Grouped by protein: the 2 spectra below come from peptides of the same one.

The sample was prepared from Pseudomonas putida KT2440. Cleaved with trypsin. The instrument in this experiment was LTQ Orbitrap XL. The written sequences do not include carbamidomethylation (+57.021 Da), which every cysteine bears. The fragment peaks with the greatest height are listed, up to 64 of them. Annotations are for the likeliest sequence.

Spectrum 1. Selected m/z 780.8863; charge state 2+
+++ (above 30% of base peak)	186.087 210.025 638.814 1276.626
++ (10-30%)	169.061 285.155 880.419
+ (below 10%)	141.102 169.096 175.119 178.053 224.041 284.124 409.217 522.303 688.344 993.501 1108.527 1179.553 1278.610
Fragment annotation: 175.119 -> y1 +R, 409.217 -> y3 +AY, 522.303 -> y4 +I, 880.419 -> y7 +NED, 993.501 -> y8 +L, 1108.527 -> y9 +D, 1179.553 -> y10 +A, 1276.626 -> y11 +P, 638.814 -> y11++, 688.344 -> y12++ +V, 186.087 -> b2 +GQ, 285.155 -> b3 +V, 169.061 -> b2-NH3, 141.102 -> internal PA-CO, 169.096 -> internal PA, 284.124 -> internal PAD
Matches: {"GQVPADLNEDIAYR": "99%"}

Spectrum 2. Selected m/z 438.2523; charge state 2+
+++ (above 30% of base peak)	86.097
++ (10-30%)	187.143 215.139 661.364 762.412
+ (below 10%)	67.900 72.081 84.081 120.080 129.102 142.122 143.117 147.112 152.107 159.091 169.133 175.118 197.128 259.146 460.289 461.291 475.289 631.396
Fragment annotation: 147.112 -> y1 +K, 475.289 -> y4 +NTI, 661.364 -> y5 +W, 762.412 -> y6 +T, 215.139 -> b2 +LT, 129.102 -> y1-H2O, 197.128 -> b2-H2O, 187.143 -> a2, 84.081 -> imm. K-NH3, 86.097 -> imm. L/I, 159.091 -> imm. W
Matches: {"LTWNTIK": "98%"}

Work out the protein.
phosphomannomutase (cpsG, Q88LZ9).

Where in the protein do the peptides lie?
GQVPADLNEDIAYR (17-30), LTWNTIK (286-292).

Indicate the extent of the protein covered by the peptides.
They cover 21 of 453 residues (5%).